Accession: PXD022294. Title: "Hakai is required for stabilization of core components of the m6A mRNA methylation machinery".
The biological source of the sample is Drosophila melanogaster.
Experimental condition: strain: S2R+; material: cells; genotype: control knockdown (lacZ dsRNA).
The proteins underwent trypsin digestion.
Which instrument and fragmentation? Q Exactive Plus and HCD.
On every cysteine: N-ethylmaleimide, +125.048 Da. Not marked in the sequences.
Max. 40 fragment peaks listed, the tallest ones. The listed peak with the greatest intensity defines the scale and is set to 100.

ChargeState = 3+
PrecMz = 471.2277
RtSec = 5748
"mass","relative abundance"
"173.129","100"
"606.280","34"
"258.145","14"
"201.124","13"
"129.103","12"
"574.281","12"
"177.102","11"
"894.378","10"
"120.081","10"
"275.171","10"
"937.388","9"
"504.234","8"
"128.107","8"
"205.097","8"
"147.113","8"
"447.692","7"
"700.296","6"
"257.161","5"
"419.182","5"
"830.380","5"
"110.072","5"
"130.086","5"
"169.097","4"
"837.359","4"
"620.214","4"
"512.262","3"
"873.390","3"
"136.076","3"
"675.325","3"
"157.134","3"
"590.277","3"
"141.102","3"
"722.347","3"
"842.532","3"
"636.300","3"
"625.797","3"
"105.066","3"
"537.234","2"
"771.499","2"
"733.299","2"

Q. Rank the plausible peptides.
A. SIGFIGHYM[+15.9949]DQK (99%)

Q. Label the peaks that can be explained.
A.
173.13	a2
606.28	y10^2
258.15	b3
201.12	b2
129.10	y1-18
574.28	y10-64^2
177.10	internal GF-28
894.38	y7
120.08	immonium F
275.17	y2
504.23	y8^2
205.10	internal GF
147.11	y1
447.69	y7^2
700.30	y5
257.16	y2-18
419.18	y6^2
830.38	y7-64
110.07	immonium H
130.09	y1-17
837.36	y6
136.08	immonium Y
636.30	y5-64
537.23	y4